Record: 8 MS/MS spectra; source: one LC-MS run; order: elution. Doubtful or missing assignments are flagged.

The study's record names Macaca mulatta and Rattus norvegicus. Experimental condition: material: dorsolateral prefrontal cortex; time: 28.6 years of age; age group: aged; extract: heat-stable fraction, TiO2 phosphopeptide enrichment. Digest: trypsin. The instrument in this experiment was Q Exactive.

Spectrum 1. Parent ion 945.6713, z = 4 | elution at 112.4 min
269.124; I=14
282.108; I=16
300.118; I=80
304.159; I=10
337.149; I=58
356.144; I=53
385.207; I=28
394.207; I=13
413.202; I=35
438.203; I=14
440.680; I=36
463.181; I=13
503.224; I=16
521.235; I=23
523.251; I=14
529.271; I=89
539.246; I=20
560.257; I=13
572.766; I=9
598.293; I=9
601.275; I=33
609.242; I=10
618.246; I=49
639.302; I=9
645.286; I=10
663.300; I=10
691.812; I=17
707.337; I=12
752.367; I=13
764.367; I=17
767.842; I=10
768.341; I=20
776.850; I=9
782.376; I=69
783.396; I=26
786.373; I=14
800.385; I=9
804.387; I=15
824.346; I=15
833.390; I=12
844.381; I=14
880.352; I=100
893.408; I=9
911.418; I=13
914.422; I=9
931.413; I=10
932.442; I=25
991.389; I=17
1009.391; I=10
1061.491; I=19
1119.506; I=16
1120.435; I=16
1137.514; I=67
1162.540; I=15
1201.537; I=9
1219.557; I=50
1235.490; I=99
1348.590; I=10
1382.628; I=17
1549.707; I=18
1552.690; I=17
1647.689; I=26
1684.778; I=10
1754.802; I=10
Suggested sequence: EPQPSPPAQETGYSTLAQSYPSDLPEEPSS(+79.97)PQER
Match confidence: probable, 85%
Mass error: +1.0 ppm
Order not fixed by the main ion series: E1-S5, P6-A8, S14-A17, Q18-Y20, P21-D23, P25-E26, P28-S30, P31-Q32, E33-R34
Explained peaks: {"int(PSD-H2O)": 282.108, "int(PSD)": 300.118, "y2": 304.159, "b3-H2O": 337.149, "int(PEE)": 356.144, "int(PPAQ)": 394.207, "int(PSDL)": 413.202, "y7²⁺": 440.680, "int(YPSD)": 463.181, "b5-H2O": 521.235, "int(PPAQE)": 523.251, "y4": 529.271, "b5": 539.246, "y5-H3PO4": 598.293, "y10-H2O²⁺": 609.242, "y10²⁺": 618.246, "y7-H3PO4": 782.376, "b8-H2O": 786.373, "b8": 804.387, "y14²⁺": 824.346, "y7": 880.352, "y8-H3PO4": 911.418, "b9-H2O": 914.422, "b9": 932.442, "y8-H2O": 991.389, "y8": 1009.391, "b10": 1061.491, "y9-H2O": 1120.435, "y10-H3PO4": 1137.514, "b11": 1162.540, "b12-H2O": 1201.537, "b12": 1219.557, "y10": 1235.490, "y11": 1348.590, "b13": 1382.628, "y14-H3PO4": 1549.707, "b15-H2O": 1552.690, "y14": 1647.689, "b17": 1754.802}

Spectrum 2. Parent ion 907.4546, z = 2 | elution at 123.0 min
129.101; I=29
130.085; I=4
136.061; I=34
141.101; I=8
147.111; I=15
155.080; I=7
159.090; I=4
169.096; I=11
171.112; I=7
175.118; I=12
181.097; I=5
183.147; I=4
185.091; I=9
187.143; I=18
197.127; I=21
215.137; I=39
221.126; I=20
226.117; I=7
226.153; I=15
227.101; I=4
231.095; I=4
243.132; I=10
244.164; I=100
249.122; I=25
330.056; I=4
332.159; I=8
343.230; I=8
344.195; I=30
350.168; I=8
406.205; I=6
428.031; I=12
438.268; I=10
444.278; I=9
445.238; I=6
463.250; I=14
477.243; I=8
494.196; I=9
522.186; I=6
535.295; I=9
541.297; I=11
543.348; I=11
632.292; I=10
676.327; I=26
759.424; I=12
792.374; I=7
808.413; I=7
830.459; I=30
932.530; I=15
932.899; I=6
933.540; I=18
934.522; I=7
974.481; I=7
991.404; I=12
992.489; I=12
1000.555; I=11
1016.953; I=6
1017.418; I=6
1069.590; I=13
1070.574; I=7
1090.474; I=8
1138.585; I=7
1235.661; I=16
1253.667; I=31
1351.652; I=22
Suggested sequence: ITFTPSS(+79.97)GIASEVTVPK
Match confidence: probable, 95%
Mass error: +2.0 ppm
Order not fixed by the main ion series: I1-T2, F3-T4, P5-S7, G8-I9, S11-E12
Explained peaks: {"y1-H2O": 129.101, "y1-NH3": 130.085, "y1": 147.111, "int(GI)": 171.112, "int(PS)": 185.091, "a2": 187.143, "b2-H2O": 197.127, "b2": 215.137, "int(TF-CO)": 221.126, "y2-H2O": 226.153, "y2": 244.164, "int(TF)": 249.122, "int(TFT-H2O)": 332.159, "y3": 343.230, "b3-H2O": 344.195, "int(TFT)": 350.168, "y4": 444.278, "b4-H2O": 445.238, "b4": 463.250, "y11-H3PO4²⁺": 535.295, "y5": 543.348, "y13²⁺": 676.327, "y7": 759.424, "y8": 830.459, "y10": 1000.555, "y11-H3PO4": 1069.590, "y13-H3PO4": 1253.667, "y13": 1351.652}

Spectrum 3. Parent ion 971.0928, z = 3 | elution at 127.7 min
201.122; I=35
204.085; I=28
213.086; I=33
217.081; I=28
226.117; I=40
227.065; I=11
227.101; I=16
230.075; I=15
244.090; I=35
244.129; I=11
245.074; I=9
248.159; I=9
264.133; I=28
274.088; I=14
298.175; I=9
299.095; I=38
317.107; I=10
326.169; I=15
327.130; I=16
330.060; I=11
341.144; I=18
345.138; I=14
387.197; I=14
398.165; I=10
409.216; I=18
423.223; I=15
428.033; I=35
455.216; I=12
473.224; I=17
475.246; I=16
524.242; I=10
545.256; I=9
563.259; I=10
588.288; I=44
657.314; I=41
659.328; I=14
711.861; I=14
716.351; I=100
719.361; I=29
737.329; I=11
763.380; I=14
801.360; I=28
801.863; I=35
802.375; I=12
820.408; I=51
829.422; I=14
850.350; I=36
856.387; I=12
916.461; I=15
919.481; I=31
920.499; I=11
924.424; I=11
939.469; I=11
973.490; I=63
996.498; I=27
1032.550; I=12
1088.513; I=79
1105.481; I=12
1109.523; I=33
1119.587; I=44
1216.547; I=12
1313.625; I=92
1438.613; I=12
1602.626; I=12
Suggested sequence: DNS(+79.97)IS(+79.97)PESDVDTASTISLVTGETERK
Match confidence: unlikely, 25%
Close rivals: DSSPPGPRPT(+79.97)AFFC(+57.02)PQDGSLGAGGPAMR at M+1 (unlikely, 25%); DNSISPES(+79.97)DVDTAS(+79.97)TISLVTGETERK (unlikely, 15%); DNSIS(+79.97)PESDVDTAS(+79.97)TISLVTGETERK (unlikely, 10%); DNSISPESDVDTAS(+79.97)T(+79.97)ISLVTGETERK (unlikely, 10%)
Explained peaks, assuming the first: {"b2": 230.075, "b3-H3PO4": 299.095, "y6": 719.361, "y7": 820.408, "y8": 919.481, "y9": 1032.550, "y21-NH3²⁺": 1109.523, "y10": 1119.587}

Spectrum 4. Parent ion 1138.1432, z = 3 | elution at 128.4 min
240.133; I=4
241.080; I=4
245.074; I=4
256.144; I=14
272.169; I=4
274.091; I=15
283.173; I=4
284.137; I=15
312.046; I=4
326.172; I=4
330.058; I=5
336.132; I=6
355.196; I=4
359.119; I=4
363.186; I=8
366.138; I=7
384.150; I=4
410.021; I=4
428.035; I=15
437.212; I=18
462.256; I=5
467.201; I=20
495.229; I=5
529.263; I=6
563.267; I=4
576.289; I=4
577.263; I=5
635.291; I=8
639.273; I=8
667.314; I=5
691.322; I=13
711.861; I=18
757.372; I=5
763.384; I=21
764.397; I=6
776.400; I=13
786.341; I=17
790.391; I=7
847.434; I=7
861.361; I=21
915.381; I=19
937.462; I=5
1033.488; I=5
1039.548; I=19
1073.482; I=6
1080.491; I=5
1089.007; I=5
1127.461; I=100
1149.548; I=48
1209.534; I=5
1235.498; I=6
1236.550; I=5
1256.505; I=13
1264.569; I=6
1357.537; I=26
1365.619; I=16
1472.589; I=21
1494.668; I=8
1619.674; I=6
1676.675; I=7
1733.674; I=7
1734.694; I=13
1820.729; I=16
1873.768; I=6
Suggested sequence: ASAGHAVS(+79.97)IAQDDAGADDWETDPDFVNDVSEK
Match confidence: probable, 85%
Close rivals: AS(+79.97)AGHAVSIAQDDAGADDWETDPDFVNDVSEK (unlikely, 5%)
The fragments leave the site open.
Mass error: +0.7 ppm
Order not fixed by the main ion series: A1-A6, V7-Q11, D12-W19, P23-D24, N27-D28, S30-K32
Explained peaks, assuming the first: {"int(QDD)": 359.119, "y3": 363.186, "y4": 462.256, "b6": 495.229, "b7-H2O": 576.289, "b15-H3PO4²⁺": 667.314, "y6": 691.322, "b9-H3PO4": 776.400, "y7": 790.391, "b10-H3PO4": 847.434, "y8": 937.462, "b11": 1073.482, "y10": 1149.548, "y11": 1264.569, "b14-NH3": 1357.537, "y12": 1365.619, "y13": 1494.668}

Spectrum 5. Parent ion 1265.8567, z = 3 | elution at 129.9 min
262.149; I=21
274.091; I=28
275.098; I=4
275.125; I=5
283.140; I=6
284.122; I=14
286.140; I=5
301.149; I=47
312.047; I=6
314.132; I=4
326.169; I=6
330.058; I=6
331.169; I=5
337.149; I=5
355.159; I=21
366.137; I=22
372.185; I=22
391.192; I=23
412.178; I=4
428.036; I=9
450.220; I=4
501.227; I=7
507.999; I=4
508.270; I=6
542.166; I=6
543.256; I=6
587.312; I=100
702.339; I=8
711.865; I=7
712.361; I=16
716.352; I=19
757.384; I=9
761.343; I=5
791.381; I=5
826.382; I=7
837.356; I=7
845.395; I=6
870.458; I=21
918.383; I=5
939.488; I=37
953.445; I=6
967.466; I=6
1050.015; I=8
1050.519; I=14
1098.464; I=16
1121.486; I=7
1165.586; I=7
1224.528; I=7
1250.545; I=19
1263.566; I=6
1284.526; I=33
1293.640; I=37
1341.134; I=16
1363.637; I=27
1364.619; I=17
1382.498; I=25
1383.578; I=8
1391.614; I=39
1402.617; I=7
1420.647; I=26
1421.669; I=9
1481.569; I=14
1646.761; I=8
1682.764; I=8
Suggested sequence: APEPLGPEDQSELGPEQLEAEVGES(+79.97)S(+79.97)DEEPVESR
Match confidence: probable, 90%
Mass error: -3.3 ppm
Order not fixed by the main ion series: A1-L5, G6-E8, D9-E12, P15-E16, Q17-D27, P30-V31, S33-R34
Explained peaks: {"y2": 262.149, "int(GPE)": 284.122, "int(EVG)": 286.140, "int(EPV)": 326.169, "int(PEQ-H2O)": 337.149, "int(PEQ)": 355.159, "y3": 391.192, "int(GPEQ)": 412.178, "b5": 508.270, "y5": 587.312, "y6": 716.352, "b8": 791.381, "y7": 845.395, "y22-H3PO4²⁺": 1224.528, "b12": 1250.545, "b13": 1363.637, "y12-H3PO4": 1382.498, "b14": 1420.647, "y13-H3PO4": 1481.569, "b16": 1646.761}

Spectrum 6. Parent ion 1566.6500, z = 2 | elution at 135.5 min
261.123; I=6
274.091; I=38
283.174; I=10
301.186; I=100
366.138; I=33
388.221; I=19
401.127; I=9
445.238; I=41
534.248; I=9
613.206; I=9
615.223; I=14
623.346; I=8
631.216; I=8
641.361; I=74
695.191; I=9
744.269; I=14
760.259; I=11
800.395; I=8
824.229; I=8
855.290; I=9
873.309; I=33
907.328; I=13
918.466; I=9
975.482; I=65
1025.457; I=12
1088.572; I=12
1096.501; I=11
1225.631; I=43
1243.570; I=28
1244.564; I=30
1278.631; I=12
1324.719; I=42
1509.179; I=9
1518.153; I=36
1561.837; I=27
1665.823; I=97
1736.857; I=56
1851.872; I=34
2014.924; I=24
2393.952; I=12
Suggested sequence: (+42.01)-ASES(+79.97)DTEEFYDAPEDVHLGGGYPVGSPGK
Match confidence: possible, 55%
Close rivals: (+42.01)-AS(+79.97)ESDTEEFYDAPEDVHLGGGYPVGSPGK (unlikely, 30%); (+42.01)-ASESDT(+79.97)EEFYDAPEDVHLGGGYPVGSPGK (unlikely, 10%)
The fragments leave the site open.
Explained peaks, assuming the first: {"int(YP)": 261.123, "y3-H2O": 283.174, "y3": 301.186, "y4": 388.221, "y5": 445.238, "b6-H3PO4": 615.223, "y7-H2O": 623.346, "y7": 641.361, "b6-H2O": 695.191, "b7-H3PO4": 744.269, "b7-H2O": 824.229, "b8-H3PO4": 873.309, "y10": 918.466, "y11": 975.482, "y12": 1088.572, "y13": 1225.631, "y17": 1665.823, "y18": 1736.857, "y19": 1851.872, "y20": 2014.924, "b22-H3PO4": 2393.952}

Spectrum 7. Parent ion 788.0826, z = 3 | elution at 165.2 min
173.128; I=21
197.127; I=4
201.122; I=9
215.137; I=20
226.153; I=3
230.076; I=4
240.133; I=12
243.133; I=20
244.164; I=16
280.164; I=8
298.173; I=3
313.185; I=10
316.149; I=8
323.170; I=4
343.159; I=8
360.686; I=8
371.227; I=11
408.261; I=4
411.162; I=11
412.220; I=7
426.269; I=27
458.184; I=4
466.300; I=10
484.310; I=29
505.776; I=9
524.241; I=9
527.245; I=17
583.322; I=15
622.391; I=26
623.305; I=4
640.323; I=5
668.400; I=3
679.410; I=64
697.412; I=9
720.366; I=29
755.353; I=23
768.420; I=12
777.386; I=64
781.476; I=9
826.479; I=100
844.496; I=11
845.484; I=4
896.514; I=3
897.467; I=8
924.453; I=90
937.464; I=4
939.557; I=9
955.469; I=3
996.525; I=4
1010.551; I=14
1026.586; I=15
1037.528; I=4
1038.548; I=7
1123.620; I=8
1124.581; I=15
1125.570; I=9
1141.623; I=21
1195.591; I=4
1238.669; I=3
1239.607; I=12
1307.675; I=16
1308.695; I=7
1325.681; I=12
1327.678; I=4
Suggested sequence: IEKLPSINDLDSIFGPVLS(+79.97)PK
Match confidence: confident, 99%
Mass error: +1.1 ppm
Order not fixed by the main ion series: I1-E2, P5-S6, N8-D9, P20-K21
Explained peaks: {"int(SI-CO)": 173.128, "int(PV)": 197.127, "int(SI)": 201.122, "a2": 215.137, "y2-H2O": 226.153, "int(ND)": 230.076, "b2": 243.133, "y2": 244.164, "int(LPS-H2O)": 280.164, "int(LPS)": 298.173, "y3-H3PO4": 313.185, "int(LDS)": 316.149, "int(IND)": 343.159, "y6²⁺": 360.686, "b3": 371.227, "y3": 411.162, "int(PSIN)": 412.220, "y4-H3PO4": 426.269, "int(NDLD)": 458.184, "b4-H2O": 466.300, "b4": 484.310, "b9²⁺": 505.776, "y4": 524.241, "int(PSIND)": 527.245, "y6-H3PO4": 622.391, "y5": 623.305, "int(PSINDL)": 640.323, "b6": 668.400, "y7-H3PO4": 679.410, "y6": 720.366, "y7": 777.386, "b7": 781.476, "y8-H3PO4": 826.479, "y8": 924.453, "y9-H3PO4": 939.557, "b9": 1010.551, "y10-H3PO4": 1026.586, "y9": 1037.528, "b10": 1123.620, "y10": 1124.581, "y11-H3PO4": 1141.623, "b11": 1238.669, "y11": 1239.607, "b12-H2O": 1307.675, "b12": 1325.681}

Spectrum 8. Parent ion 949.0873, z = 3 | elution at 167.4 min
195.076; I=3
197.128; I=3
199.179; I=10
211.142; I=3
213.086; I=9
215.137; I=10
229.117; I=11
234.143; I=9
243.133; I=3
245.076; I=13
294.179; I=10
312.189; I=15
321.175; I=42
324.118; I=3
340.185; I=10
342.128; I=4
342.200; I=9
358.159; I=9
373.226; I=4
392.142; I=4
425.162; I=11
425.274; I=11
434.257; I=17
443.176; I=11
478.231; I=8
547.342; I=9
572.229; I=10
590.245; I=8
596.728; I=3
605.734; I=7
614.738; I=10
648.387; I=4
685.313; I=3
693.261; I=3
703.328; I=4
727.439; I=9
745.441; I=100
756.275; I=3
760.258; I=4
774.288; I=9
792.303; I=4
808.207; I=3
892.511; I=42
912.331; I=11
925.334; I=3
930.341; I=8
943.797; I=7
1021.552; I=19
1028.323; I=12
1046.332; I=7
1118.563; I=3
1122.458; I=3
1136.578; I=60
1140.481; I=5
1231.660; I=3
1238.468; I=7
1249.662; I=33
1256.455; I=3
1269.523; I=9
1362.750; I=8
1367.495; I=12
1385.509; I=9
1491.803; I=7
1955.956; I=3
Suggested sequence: ETETFS(+79.97)DSS(+79.97)PIEIIDEFPTLISSK
Match confidence: unlikely, 25%
Close rivals: ETETFSDS(+79.97)S(+79.97)PIEIIDEFPTLISSK (unlikely, 25%); ETET(+79.97)FSDSS(+79.97)PIEIIDEFPTLISSK (unlikely, 15%); ET(+79.97)ETFSDSS(+79.97)PIEIIDEFPTLISSK (unlikely, 15%)
The fragments leave the site open.
Explained peaks, assuming the first: {"int(TL-H2O)": 197.128, "int(PI)": 211.142, "b2-H2O": 213.086, "int(TL)": 215.137, "int(ID)": 229.117, "y2": 234.143, "int(IE)": 243.133, "int(DE)": 245.076, "int(PTL-H2O)": 294.179, "int(PTL)": 312.189, "y3": 321.175, "int(PIE)": 340.185, "b3-H2O": 342.128, "int(IID)": 342.200, "int(IDE)": 358.159, "y7²⁺": 373.226, "int(DEF)": 392.142, "int(PTLI)": 425.274, "y4": 434.257, "b4-H2O": 443.176, "y5": 547.342, "b5-H2O": 590.245, "y6": 648.387, "y7-H2O": 727.439, "y7": 745.441, "b7-H3PO4": 792.303, "y8": 892.511, "y9": 1021.552, "b9-H3PO4": 1046.332, "y10-H2O": 1118.563, "y10": 1136.578, "y11-H2O": 1231.660, "y11": 1249.662, "b11-H3PO4": 1256.455, "y12": 1362.750, "b12-H3PO4": 1385.509, "y13": 1491.803, "y17": 1955.956}